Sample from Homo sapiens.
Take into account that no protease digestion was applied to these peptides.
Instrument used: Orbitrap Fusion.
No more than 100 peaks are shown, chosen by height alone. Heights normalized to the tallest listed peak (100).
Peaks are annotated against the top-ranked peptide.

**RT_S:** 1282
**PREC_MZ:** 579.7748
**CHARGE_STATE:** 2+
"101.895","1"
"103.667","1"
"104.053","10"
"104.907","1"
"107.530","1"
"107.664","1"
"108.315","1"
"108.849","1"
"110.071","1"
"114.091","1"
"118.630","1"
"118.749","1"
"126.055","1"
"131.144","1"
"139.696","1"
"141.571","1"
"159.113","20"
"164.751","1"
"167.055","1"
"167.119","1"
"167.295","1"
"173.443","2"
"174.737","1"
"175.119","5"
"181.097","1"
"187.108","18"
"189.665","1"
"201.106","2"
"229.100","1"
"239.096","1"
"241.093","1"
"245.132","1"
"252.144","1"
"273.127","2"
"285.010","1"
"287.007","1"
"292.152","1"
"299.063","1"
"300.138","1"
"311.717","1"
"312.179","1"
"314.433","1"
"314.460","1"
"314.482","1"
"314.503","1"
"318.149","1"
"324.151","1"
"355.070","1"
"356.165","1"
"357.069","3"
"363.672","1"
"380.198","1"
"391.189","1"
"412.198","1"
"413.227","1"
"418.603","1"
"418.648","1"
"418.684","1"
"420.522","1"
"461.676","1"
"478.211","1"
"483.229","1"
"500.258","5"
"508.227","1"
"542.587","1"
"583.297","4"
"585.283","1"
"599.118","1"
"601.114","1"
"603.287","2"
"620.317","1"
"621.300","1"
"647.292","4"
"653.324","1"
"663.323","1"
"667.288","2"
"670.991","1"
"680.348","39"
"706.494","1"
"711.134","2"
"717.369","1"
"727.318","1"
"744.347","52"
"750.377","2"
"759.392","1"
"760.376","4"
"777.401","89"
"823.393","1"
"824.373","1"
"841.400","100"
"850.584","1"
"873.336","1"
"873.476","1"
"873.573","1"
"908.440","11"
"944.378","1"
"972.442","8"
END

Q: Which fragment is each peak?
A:
- imm M, 104.053
- imm H, 110.071
- a2, 159.113
- y1, 175.119
- b2, 187.108
- int. MP-CO, 201.106
- int. MP, 229.100
- y5-CH4SO 2+, 292.152
- b3-H2O, 300.138
- y2, 312.179
- b3, 318.149
- y5 2+, 324.151
- y6-H2O 2+, 363.672
- y7-H2O 2+, 412.198
- y3, 413.227
- y8-NH3 2+, 478.211
- y4-NH3, 483.229
- y4, 500.258
- y5-CH4SO, 583.297
- y5, 647.292
- int. PPM[+15.9949]STH, 667.288
- y6-CH4SO, 680.348
- y6-NH3, 727.318
- y6, 744.347
- y7-CH4SO, 777.401
- y7-H2O, 823.393
- y7-NH3, 824.373
- y7, 841.400
- y8-CH4SO, 908.440
- y8, 972.442

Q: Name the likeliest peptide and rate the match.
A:
  SVMPPM[+15.9949]STHR [0.99]

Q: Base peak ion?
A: That's y7 at m/z 841.400, in other words the last 7 residues (PPMSTHR), charge 1+.

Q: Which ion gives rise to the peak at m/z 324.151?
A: The signal at m/z 324.151 corresponds to y5 2+, namely the last 5 residues (MSTHR), charge 2+.